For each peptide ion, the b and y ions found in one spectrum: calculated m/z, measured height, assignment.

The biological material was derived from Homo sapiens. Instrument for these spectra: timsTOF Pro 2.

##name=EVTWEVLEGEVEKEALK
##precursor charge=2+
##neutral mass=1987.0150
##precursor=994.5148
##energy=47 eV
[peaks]
330.166(487) b(3) / 460.277(599) y(4) / 516.245(980) b(4) / 645.288(756) b(5) / 744.356(381) b(6)
816.483(575) y(7) / 857.440(731) b(7) / 986.483(999) b(8) / 1002.547(431) y(9) / 1131.589(618) y(10)
1244.673(412) y(11) / 1343.742(512) y(12) / 1400.658(312) b(12)

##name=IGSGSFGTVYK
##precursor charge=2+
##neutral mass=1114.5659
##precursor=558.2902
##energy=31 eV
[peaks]
310.176(623) y(2) / 510.292(843) y(4) / 549.267(623) b(6) / 567.314(559) y(5) / 707.336(779) b(8)
714.382(999) y(6) / 801.414(669) y(7) / 806.404(871) b(9) / 858.436(641) y(8) / 945.468(944) y(9)
969.468(449) b(10) / 1002.489(990) y(10)

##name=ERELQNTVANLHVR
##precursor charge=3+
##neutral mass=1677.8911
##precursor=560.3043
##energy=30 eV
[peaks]
328.672(436) b(5)²⁺ / 355.209(548) y(6)²⁺ / 411.246(764) y(3) / 436.217(495) b(7)²⁺ / 455.267(828) y(8)²⁺
485.751(847) b(8)²⁺ / 524.330(867) y(4) / 528.278(411) b(4) / 576.318(680) y(10)²⁺ / 634.833(764) b(11)²⁺
638.373(480) y(5) / 656.336(407) b(5) / 709.410(999) y(6) / 770.379(823) b(6) / 808.479(509) y(7)
871.427(916) b(7) / 909.526(588) y(8) / 970.495(421) b(8) / 1023.569(162) y(9) / 1041.532(416) b(9)

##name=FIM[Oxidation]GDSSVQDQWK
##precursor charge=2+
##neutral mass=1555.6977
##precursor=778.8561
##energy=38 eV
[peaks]
261.160(518) b(2) / 333.192(782) y(2) / 408.195(999) b(3) / 461.251(581) y(3) / 465.217(423) b(4)
576.278(455) y(4) / 580.244(555) b(5) / 704.336(412) y(5) / 754.308(222) b(7) / 803.405(608) y(6)
853.376(391) b(8) / 890.437(534) y(7) / 977.469(534) y(8) / 981.435(248) b(9) / 1149.517(285) y(10)
1224.520(243) b(11) / 1296.552(497) y(11)

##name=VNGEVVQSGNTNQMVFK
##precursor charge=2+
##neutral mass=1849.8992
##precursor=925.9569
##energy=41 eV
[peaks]
294.181(506) y(2) / 393.250(474) y(3) / 400.183(999) b(4) / 499.251(566) b(5) / 524.290(338) y(4)
598.320(310) b(6) / 652.349(493) y(5) / 726.378(401) b(7) / 766.392(342) y(6) / 813.410(306) b(8)
867.439(374) y(7) / 870.432(401) b(9) / 981.482(456) y(8) / 984.474(584) b(10) / 1038.504(46) y(9)
1085.522(511) b(11) / 1125.536(329) y(10) / 1199.565(584) b(12) / 1253.594(456) y(11) / 1327.624(598) b(13)
1352.663(278) y(12) / 1451.731(292) y(13) / 1458.664(470) b(14) / 1557.733(351) b(15)

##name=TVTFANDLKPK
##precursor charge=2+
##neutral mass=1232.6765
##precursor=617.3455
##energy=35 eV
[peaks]
201.123(586) b(2) / 302.171(433) b(3) / 372.261(586) y(3) / 485.345(240) y(4) / 600.372(535) y(5)
634.320(296) b(6) / 714.414(999) y(6) / 749.346(938) b(7) / 785.452(581) y(7) / 862.430(341) b(8)
932.520(484) y(8) / 990.525(500) b(9) / 1033.568(423) y(9)

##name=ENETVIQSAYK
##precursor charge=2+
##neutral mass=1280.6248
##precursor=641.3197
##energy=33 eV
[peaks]
468.245(316) y(4) / 596.304(416) y(5) / 686.336(567) b(6) / 709.388(999) y(6) / 808.456(145) y(7)
909.504(284) y(8)

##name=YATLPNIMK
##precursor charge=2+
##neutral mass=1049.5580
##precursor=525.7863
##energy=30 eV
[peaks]
235.108(244) b(2) / 336.155(344) b(3) / 602.333(999) y(5) / 715.417(455) y(6) / 816.465(988) y(7)
887.502(130) y(8)

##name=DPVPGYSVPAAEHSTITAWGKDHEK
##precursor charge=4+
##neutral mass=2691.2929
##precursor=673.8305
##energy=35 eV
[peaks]
312.155(739) b(3) / 656.336(688) y(5) / 899.437(731) y(7) / 939.461(319) y(17)²⁺ / 988.995(999) y(18)²⁺
1032.511(825) y(19)²⁺ / 1071.522(282) y(9) / 1114.043(876) y(20)²⁺ / 1142.553(579) y(21)²⁺ / 1184.606(159) y(10)
1372.686(652) y(12)

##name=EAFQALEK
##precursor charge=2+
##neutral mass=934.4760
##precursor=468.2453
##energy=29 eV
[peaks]
348.155(513) b(3) / 547.251(355) b(5) / 588.335(552) y(5) / 735.404(999) y(6) / 806.441(220) y(7)

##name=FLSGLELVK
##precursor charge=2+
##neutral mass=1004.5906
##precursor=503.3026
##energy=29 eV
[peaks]
261.160(340) b(2) / 359.265(335) y(3) / 488.308(343) y(4) / 601.392(186) y(5) / 647.340(253) b(6)
658.413(290) y(6) / 745.445(999) y(7) / 858.529(222) y(8)